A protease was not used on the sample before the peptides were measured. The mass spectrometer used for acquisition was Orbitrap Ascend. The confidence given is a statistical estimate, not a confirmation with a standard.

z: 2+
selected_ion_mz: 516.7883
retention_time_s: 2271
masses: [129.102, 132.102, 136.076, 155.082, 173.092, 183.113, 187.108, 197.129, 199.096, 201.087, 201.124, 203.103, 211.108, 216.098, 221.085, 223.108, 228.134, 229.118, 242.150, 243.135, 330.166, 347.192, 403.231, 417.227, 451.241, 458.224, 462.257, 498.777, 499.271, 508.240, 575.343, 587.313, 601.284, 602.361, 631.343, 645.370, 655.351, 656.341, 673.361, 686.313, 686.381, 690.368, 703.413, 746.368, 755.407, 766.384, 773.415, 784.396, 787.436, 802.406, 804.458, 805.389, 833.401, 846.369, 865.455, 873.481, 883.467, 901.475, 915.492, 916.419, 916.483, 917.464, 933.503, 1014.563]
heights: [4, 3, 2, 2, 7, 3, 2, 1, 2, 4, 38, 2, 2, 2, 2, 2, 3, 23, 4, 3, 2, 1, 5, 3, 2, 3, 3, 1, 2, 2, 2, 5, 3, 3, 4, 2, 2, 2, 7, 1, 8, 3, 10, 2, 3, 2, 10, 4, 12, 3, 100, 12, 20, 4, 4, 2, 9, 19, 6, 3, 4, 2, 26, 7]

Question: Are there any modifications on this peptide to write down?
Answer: The answer is no.

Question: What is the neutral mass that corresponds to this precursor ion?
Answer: It comes to 1031.562 Da, via (m/z − 1.00728) × 2.

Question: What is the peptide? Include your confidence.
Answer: {"VETTRVSQI": 0.99}

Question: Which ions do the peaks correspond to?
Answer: y7 at 804.458, a2 at 201.124, y8 at 933.503, b2 at 229.118, b8 at 901.475, y7-NH3 at 787.436, b7 at 773.415, y6 at 703.413, b8-H2O at 883.467, b6 at 686.381, y8-H2O at 915.492, b5 at 587.313, y2-H2O at 242.150, y2-NH3 at 243.135, y5 at 602.361, b7-H2O at 755.407, y1 at 132.102, int. VS at 187.108, b3 at 330.166, a8 at 873.481, int. SQ at 216.098, b2-H2O at 211.108, b8(2+) at 451.241, int. TT at 203.103, y3 at 347.192
Another precursor seems to contribute: VQDDIKESV (2+, m/z 516.76): b2 at 228.134, y4 at 462.257, y5 at 575.343, y6 at 690.368, y7 at 805.389